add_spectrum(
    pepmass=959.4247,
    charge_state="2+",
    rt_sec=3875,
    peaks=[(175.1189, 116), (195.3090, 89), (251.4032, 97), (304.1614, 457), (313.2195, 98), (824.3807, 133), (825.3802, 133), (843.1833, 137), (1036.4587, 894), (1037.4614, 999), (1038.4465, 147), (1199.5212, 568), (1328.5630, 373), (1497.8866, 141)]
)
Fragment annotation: y1 at 175.1189, y2 at 304.1614, y6 at 824.3807, y6 iso1 at 825.3802, y8 at 1036.4587, y8 iso1 at 1037.4614, y9 at 1199.5212, y10 at 1328.5630
Sequence: VTEM[Oxidation]LEYPDYELDER
Reliability: strong, 90%
Close rivals: -
Elemental formula: C83H124N18O32S | Matched intensity: 84% | Bonds covered: 6 of 14 | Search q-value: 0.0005 | Protein: Titin (Ttn, A2ASS6) | Taxon: Mus musculus | Measured neutral mass: 1916.835 Da

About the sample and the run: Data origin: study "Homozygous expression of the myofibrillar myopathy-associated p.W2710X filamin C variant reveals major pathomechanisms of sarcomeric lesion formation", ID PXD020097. The sample comes from Mus musculus. Recorded for this sample: material: soleus muscle fiber sarcoplasm, laser-microdissected; extract: tryptic digest. The sample was digested using trypsin. Measurements were performed with Q Exactive as the instrument.